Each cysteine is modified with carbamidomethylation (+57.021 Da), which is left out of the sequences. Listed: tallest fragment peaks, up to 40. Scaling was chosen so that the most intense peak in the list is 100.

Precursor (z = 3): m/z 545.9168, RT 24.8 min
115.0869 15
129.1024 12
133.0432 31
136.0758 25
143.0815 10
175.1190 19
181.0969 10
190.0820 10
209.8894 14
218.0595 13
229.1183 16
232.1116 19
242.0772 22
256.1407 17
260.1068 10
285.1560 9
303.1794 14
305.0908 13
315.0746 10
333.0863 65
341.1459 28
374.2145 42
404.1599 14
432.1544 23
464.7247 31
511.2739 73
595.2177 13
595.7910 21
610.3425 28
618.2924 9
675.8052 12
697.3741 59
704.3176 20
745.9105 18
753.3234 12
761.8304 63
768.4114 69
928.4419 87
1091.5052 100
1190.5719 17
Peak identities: 175.1190 -> y1 +R | 303.1794 -> y2 +Q | 374.2145 -> y3 +A | 511.2739 -> y4 +H | 256.1407 -> y4++ | 610.3425 -> y5 +V | 697.3741 -> y6 +S | 768.4114 -> y7 +A | 928.4419 -> y8 +C | 464.7247 -> y8++ | 1091.5052 -> y9 +Y | 1190.5719 -> y10 +V | 595.7910 -> y10++ | 675.8052 -> y11++ +C | 704.3176 -> y12++ +G | 761.8304 -> y13++ +N(deam) | 229.1183 -> b2 +IN(deam) | 753.3234 -> y13-NH3++ | 218.0595 -> internal-GC | 232.1116 -> internal-CV-CO | 260.1068 -> internal-CV | 333.0863 -> internal-N(deam)GC | 432.1544 -> internal-N(deam)GCV | 133.0432 -> imm C(cam) | 136.0758 -> imm Y
Proposed sequence: IN(deam)GCVYCASVHAQR
Confidence: near certain, 99%
Runners-up: none
Mods: deamidation on N2 | Chemical formula: C67H106N22O22S2 | Calculated monoisotopic mass: 1634.7293 Da | Mass error: -0.5 ppm | Backbone bonds with an ion: 13 of 13 | Protein's organism: Cupriavidus necator | Observed mass: 1634.729 Da | Order not fixed by the main ion series: none

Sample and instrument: Sampled organism(s): Cupriavidus necator H16. The sample: strain: H16 (DSM 428); genome: GCA_000009285.2; material: whole cells; setting: chemostat steady state; medium: minimal medium, ammonium limitation (fructose carbon source); dilution rate: 0.25 per hour. The protease here was trypsin. The peptide ions were fragmented by HCD; the mass spectrometer was Q Exactive HF.